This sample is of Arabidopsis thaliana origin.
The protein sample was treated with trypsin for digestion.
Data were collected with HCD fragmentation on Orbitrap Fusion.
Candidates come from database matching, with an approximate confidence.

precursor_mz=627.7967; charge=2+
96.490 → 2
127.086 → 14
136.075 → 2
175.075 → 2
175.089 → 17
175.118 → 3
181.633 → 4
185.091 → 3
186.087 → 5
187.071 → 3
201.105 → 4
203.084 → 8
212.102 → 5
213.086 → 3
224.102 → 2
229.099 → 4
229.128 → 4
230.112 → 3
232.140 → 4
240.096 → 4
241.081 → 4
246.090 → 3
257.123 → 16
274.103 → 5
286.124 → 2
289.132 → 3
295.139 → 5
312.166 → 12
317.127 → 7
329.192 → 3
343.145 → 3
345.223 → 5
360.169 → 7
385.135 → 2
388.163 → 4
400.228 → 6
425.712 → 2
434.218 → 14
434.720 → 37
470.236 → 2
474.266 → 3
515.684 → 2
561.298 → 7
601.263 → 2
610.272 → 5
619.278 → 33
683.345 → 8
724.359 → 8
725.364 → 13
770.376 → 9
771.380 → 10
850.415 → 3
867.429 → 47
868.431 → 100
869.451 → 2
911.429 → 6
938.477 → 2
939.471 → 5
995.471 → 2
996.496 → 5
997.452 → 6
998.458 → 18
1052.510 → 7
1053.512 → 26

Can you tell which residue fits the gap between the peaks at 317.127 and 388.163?
Difference 71.036, in line with alanine (A) (residue mass 71.037).

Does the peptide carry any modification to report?
No, none.

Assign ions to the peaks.
175.118	y1
329.192	y3
400.228	y4
683.345	y7
770.376	y8
867.429	y9
434.218	y9^2
1052.510	y12
203.084	b2
317.127	b4
388.163	b5
312.166	y3-NH3
175.089	a2
289.132	a4
360.169	a5
619.278	prec-NH3^2
186.087	int. GGA
246.090	int. MGG

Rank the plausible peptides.
AMGGAPSGPEAGPR
Conf.: 0.99

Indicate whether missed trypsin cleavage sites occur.
The peptide contains none.

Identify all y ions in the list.
y1, y3, y4, y7, y8, y9 and y12.

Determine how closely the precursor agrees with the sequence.
Taking 627.7984 as the calculated m/z, the error equals -2.7 ppm.

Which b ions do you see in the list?
b2, b4 and b5.